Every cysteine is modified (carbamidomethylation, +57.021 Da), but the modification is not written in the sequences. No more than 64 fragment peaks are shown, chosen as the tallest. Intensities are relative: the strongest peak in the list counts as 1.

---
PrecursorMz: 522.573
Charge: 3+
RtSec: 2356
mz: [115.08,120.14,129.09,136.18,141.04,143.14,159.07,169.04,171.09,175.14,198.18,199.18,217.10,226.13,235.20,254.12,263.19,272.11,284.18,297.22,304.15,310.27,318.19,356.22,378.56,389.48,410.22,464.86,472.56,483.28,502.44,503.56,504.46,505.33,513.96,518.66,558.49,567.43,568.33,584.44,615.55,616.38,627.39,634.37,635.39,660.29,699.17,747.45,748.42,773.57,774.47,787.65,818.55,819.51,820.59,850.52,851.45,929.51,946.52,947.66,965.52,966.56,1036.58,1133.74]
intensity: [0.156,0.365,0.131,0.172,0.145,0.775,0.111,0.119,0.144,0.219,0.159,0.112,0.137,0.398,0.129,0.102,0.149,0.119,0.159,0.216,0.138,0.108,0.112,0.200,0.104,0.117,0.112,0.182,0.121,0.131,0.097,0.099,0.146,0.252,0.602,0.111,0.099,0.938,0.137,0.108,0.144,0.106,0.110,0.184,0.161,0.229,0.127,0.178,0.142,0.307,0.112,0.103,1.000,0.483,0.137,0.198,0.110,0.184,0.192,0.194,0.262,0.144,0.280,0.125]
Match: AVFDPADGSAHGMYK [99%]
Modifications: none | Backbone bonds with an ion: 8 of 14 | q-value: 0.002 | Protein: Inner membrane complex protein 22 (TGME49_316340, A0A125YHU0) | Location: 214-228 | Species: Toxoplasma gondii
Assigned peaks:
ion	m/z
y(2)	310.27
y(5)	635.39
y(8)	850.52
y(9)	965.52
y(9)^2	483.28
y(10)	1036.58
y(11)	1133.74
y(11)^2	567.43
b(3)	318.19
b(8)	773.57
a(2)	143.14
imm. F	120.14
imm. Y	136.18
b(8) 13C	774.47
y(8) 13C	851.45
y(9) 13C	966.56

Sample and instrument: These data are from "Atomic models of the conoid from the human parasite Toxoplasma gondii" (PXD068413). The sample originates from Toxoplasma gondii. Cleavage enzyme: trypsin. Measurements were performed with Orbitrap Eclipse as the instrument. Fragment tolerance: 0.5 m/z.